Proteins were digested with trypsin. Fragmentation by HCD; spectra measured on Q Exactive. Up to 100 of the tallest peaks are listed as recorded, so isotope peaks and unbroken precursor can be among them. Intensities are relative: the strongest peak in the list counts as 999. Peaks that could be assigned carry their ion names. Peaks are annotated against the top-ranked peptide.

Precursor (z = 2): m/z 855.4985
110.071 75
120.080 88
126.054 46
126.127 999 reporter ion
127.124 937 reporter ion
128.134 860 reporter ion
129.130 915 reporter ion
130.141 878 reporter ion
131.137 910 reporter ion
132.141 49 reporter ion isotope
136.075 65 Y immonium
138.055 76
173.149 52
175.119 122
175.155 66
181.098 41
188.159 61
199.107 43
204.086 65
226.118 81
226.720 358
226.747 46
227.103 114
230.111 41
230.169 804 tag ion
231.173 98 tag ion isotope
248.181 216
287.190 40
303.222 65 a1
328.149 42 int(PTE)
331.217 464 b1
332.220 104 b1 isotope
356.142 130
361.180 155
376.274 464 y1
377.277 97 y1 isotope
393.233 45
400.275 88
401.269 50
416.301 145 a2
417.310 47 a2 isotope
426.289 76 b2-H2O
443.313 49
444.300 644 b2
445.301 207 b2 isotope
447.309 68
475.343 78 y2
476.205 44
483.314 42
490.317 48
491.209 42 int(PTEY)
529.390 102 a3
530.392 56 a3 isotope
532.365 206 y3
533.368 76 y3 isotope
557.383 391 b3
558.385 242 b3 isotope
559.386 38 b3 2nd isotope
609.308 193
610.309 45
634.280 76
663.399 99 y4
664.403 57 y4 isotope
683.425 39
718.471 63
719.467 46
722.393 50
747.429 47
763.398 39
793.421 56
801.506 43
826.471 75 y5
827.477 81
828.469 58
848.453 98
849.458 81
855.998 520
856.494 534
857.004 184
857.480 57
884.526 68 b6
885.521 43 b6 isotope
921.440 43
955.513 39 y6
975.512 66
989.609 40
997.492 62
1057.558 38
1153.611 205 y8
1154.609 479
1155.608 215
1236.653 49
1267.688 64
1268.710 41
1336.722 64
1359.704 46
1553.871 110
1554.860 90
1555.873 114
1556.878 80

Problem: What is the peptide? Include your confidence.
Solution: (tmt)-TIIPTEYMGVK(tmt)
Assignment confidence: 0.99
Alternatives: n/a

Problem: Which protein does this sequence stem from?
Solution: Fe-S cluster assembly factor HCF101, chloroplastic (HCF101, Q6STH5), residues 239 to 249.

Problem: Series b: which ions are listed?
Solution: b1, b2, b3 and b6.

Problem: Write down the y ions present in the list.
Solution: y1, y2, y3, y4, y5, y6 and y8.

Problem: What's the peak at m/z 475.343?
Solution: m/z 475.343 corresponds to y2, i.e. the last 2 residues (VK), charge 1+.